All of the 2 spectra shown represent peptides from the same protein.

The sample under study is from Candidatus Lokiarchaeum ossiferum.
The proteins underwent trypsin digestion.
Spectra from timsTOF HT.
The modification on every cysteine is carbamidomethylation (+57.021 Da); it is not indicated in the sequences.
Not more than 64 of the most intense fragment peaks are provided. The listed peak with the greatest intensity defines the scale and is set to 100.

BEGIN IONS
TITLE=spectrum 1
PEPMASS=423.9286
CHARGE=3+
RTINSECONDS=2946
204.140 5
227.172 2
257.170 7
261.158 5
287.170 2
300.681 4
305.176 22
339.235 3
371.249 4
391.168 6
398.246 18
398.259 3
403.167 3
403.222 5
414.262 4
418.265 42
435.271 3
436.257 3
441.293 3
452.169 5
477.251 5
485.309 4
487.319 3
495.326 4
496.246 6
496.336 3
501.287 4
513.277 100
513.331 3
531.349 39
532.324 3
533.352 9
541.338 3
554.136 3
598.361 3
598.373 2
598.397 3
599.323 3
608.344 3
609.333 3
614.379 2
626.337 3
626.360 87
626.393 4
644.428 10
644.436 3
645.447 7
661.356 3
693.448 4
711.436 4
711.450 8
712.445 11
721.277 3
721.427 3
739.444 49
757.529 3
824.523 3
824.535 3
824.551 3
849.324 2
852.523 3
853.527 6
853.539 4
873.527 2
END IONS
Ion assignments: 305.176 -> y3, 418.265 -> y4, 531.349 -> y5, 644.436 -> y6, 757.529 -> y7, 398.246 -> b4, 513.277 -> b5, 626.360 -> b6, 739.444 -> b7, 852.523 -> b8, 287.170 -> y3-H2O, 513.331 -> y5-H2O, 496.246 -> b5-NH3, 608.344 -> b6-H2O, 609.333 -> b6-NH3, 721.427 -> b7-H2O, 257.170 -> a3, 598.361 -> a6, 711.450 -> a7, 824.535 -> a8
Top hit: RAGIDLLIITGK
Conf.: strong

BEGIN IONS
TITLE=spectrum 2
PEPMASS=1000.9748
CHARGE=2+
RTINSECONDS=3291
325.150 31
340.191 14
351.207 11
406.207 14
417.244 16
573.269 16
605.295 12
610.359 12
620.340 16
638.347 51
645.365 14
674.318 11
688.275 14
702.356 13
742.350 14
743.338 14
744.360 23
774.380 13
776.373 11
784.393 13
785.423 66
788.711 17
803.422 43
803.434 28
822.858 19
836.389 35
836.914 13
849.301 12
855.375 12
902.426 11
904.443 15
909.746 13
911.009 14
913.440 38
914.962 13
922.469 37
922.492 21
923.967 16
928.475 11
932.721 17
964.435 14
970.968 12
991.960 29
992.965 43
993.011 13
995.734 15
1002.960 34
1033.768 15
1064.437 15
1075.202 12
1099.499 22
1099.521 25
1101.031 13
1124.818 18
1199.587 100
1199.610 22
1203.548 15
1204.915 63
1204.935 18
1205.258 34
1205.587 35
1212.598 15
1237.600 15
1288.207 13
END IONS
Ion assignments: 417.244 -> y3, 776.373 -> y6, 913.440 -> y7, 1099.521 -> y8, 1212.598 -> y9, 743.338 -> y12++, 836.389 -> y13++, 573.269 -> b5, 674.318 -> b6, 902.426 -> b8, 991.960 -> parent-H2O++
Top hit: DTLWGTDIWHTEEEIR
Conf.: very strong

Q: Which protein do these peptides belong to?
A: Tungsten-containing aldehyde ferredoxin oxidoreductase (NEF87_000184, A0ABY6HK49).

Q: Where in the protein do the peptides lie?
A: RAGIDLLIITGK (105-116), DTLWGTDIWHTEEEIR (137-152).

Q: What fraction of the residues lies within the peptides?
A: Residues covered: 28; residues in the protein: 628; coverage: 4%.